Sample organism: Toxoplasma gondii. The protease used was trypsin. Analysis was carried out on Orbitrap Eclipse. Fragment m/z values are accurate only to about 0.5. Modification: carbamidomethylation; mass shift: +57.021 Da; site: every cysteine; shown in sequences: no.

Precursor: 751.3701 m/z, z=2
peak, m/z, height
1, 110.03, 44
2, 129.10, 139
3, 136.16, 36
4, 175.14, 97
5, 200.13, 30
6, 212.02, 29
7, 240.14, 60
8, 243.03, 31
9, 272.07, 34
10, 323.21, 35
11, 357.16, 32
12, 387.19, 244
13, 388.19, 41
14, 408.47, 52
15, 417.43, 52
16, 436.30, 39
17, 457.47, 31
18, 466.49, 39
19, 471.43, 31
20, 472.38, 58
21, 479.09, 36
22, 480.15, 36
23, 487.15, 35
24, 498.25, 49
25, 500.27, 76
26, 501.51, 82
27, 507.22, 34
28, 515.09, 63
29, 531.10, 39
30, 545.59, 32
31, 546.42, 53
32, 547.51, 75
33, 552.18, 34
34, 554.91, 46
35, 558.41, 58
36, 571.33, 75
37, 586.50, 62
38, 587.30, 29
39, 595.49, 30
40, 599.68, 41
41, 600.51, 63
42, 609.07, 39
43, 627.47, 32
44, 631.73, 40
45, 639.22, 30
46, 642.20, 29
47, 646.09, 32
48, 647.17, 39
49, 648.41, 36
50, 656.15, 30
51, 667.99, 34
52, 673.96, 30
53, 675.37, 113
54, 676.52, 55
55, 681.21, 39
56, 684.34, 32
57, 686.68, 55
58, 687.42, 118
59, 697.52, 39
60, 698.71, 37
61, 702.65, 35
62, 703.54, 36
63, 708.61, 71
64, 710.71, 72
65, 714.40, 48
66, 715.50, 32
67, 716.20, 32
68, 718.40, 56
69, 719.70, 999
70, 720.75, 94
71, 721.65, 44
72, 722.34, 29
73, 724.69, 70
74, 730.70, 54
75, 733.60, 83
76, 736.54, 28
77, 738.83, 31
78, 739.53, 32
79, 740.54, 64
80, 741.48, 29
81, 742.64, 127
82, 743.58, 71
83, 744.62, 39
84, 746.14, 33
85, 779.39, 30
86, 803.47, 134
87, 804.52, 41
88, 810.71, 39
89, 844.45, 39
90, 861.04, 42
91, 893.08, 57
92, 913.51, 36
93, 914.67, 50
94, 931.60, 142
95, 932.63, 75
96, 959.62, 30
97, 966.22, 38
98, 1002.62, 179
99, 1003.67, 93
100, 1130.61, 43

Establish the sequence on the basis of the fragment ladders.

Precursor m/z 751.3701, charge 2+, neutral mass 1500.726 Da.

Beginning at water plus a proton (19.018), read the y ions from the C-terminus:
y1 175.14: +156.12 = R
y3 417.43: +242.29 = perhaps E + L/I, or K/Q + N (order unknown)
y4 546.42: +128.99 = E
y5 675.37: +128.95 = E
y6 803.47: +128.10 = K/Q
y7 931.60: +128.13 = K/Q
y8 1002.62: +71.02 = A
What remains between the final y ion and the whole peptide (MH+)? 499.11 = a gap of unknown composition

In the b series, reading runs from the N-terminus and begins at a proton (1.007):
b? 240.14: +239.13 = a gap of unknown composition
b? 387.19: +147.05 = possibly F, or M(+15.99)
b? 500.27: +113.08 = L/I
b? 571.33: +71.06 = A

Sequence with mass gaps: <gap 239.13><gap 147.05>LA(K/Q)(K/Q)EE<gap 242.29>R. L stands for leucine or isoleucine, which have the same mass.

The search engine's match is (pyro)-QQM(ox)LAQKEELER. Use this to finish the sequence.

(pyro)-QQ weighs 239.091, for the gap of 239.13.
M(ox) weighs 147.035, for the gap of 147.05.
LE weighs 242.127, for the gap of 242.29.
The whole peptide comes to 1500.724 Da, against 1500.726 measured.

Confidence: 99%
Interpreted peaks:
m/z 175.14: y1 +R
m/z 417.43: y3 +LE
m/z 546.42: y4 +E
m/z 675.37: y5 +E
m/z 803.47: y6 +K
m/z 931.60: y7 +Q
m/z 1002.62: y8 +A
m/z 240.14: b2 +(pyro)-QQ
m/z 387.19: b3 +M(ox)
m/z 500.27: b4 +L
m/z 571.33: b5 +A
m/z 913.51: y7-18
m/z 742.64: precursor-18^2
m/z 388.19: b3 iso1
m/z 676.52: y5 iso1
m/z 804.52: y6 iso1
m/z 932.63: y7 iso1
m/z 1003.67: y8 iso1